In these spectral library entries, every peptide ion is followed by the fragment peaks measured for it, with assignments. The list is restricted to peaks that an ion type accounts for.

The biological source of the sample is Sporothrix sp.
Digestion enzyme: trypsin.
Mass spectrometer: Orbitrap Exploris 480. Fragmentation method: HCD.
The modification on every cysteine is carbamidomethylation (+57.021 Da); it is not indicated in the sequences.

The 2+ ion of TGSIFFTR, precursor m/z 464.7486
> 120.081,0.765 imm(F)
> 131.081,0.221 a2
> 141.066,0.284 b2-H2O
> 158.093,0.137 y1-NH3
> 159.077,0.563 b2
> 175.119,0.856 y1
> 228.099,0.152 b3-H2O
> 246.106,0.173 b3
> 423.236,0.325 y3
> 570.304,1.000 y4
> 683.388,0.258 y5
> 770.422,0.324 y6
> 827.438,0.314 y7
ID confidence: very strong, 99%

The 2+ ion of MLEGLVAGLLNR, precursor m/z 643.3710
> 175.119,0.619 y1
> 217.137,1.000 a2
> 242.151,0.207 int AGL
> 245.133,0.426 b2
> 431.202,0.099 b4
> 572.357,0.334 y5
> 742.458,0.764 y7
> 855.544,0.110 y8
> 912.564,0.430 y9
> 1041.607,0.490 y10
ID confidence: very strong, 99%

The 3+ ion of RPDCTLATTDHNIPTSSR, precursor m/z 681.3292
> 175.120,0.306 y1
> 363.177,0.103 b6-H2O++
> 369.190,0.138 b3
> 456.239,0.166 y8++
> 547.285,1.000 y5
> 630.272,0.134 b5
> 634.785,0.282 b11++
> 660.376,0.247 y6
> 675.660,0.204 prec-NH3+++
> 691.808,0.440 b12++
> 743.357,0.113 b6
> 748.356,0.146 b13++
> 774.411,0.409 y7
> 814.393,0.201 b7
> 911.473,0.111 y8
> 1131.509,0.456 b10
ID confidence: very strong, 99%

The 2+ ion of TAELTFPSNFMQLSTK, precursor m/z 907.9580
> 120.081,0.177 imm(F)
> 129.102,0.112 y1-H2O
> 145.097,0.228 a2
> 147.113,0.095 y1
> 173.092,0.436 b2
> 197.128,0.074 int LT-H2O
> 201.087,0.096 int AE
> 201.123,0.057 int LS
> 215.139,0.131 int LT
> 221.129,0.046 int TF-CO
> 225.123,0.050 int EL-H2O
> 243.134,0.105 int EL
> 249.122,0.048 int TF
> 284.124,0.077 b3-H2O
> 302.134,0.482 b3
> 332.161,0.057 int FPS
> 335.192,0.097 y3
> 397.209,0.084 b4-H2O
> 415.219,0.098 b4
> 446.202,0.081 int FPSN
> 448.278,0.063 y4
> 498.258,0.122 b5-H2O
> 516.272,0.073 b5
> 576.789,0.075 y10++
> 645.327,0.074 b6-H2O
> 705.302,0.095 int PSNFMQ
> 707.377,0.093 y6
> 854.445,0.069 y7
> 968.487,0.059 y8
> 1055.517,0.084 y9
> 1134.565,0.062 y10-H2O
> 1152.572,1.000 y10
> 1299.640,0.270 y11
> 1400.688,0.205 y12
ID confidence: very strong, 99%